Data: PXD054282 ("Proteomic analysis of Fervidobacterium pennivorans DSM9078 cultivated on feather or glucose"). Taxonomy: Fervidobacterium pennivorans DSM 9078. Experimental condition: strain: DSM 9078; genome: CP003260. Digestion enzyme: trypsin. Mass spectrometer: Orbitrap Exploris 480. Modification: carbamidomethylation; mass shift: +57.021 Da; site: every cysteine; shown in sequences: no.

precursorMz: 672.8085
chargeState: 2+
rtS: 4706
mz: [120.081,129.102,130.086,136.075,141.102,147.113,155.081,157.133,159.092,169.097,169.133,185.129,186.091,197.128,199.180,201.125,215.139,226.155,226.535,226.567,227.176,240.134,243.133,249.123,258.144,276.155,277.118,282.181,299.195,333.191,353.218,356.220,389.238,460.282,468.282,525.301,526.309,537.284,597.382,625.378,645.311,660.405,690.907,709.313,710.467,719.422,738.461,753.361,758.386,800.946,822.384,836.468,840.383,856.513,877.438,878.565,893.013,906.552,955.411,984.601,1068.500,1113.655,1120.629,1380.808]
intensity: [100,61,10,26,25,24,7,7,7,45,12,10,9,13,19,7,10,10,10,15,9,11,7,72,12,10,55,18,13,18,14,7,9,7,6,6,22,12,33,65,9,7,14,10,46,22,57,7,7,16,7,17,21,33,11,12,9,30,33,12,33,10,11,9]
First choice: FEIDSSEGFWK
Reliability: secure
Formula: C63H85N13O20; Mass error: -0.7 ppm; Explained intensity: 36%; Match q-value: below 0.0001; From protein: Glutamine synthetase, type I (Ferpe_1870, H9UEH6); Measured neutral mass: 1343.602 Da; Order not fixed by the main ion series: F1-E2, S6-E7, G8-F9
Ions assigned:
immonium F 120.081
a2 249.123
y1-18 129.102
b2 277.118
y8 955.411
y9 1068.500
y1 147.113
y7 840.383
y2 333.191
y4 537.284
y1-17 130.086
immonium W 159.092
y6 753.361
y7-18 822.384